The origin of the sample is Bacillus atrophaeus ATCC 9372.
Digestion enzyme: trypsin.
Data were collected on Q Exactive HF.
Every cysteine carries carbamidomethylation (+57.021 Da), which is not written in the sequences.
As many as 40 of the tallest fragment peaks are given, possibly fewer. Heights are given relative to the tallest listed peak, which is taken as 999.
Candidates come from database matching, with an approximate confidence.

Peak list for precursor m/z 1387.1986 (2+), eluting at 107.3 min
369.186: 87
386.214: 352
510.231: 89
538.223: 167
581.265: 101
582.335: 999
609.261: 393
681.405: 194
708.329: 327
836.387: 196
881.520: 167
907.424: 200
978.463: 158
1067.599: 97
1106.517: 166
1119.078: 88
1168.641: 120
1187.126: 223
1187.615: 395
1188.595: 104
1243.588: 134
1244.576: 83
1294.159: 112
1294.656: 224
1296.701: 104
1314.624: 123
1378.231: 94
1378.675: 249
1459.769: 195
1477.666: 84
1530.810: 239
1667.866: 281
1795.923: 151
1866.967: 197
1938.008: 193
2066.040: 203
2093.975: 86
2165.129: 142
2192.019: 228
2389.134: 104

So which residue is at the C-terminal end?
Arginine (R).

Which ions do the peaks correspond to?
369.186 [y3-NH3]; 386.214 [y3]; 510.231 [a5]; 538.223 [b5]; 581.265 [a6]; 582.335 [y5]; 609.261 [b6]; 681.405 [y6]; 708.329 [b7]; 836.387 [b8]; 881.520 [y8]; 907.424 [b9]; 978.463 [b10]; 1067.599 [y9]; 1106.517 [b11]; 1168.641 [y10]; 1187.126 [y21^2]; 1243.588 [b12]; 1294.159 [y23^2]; 1294.656 [y23^2 M+1]; 1296.701 [y11]; 1314.624 [b13]; 1378.675 [precursor-NH3^2]; 1459.769 [y12]; 1477.666 [b14]; 1530.810 [y13]; 1667.866 [y14]; 1795.923 [y15]; 1866.967 [y16]; 1938.008 [y17]; 2066.040 [y18]; 2165.129 [y19]; 2192.019 [b20]

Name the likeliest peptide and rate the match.
ADVDHAVQAAQHAYQTWSLVPVPNR
Confidence in the match: near certain, 99%

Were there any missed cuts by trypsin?
Zero.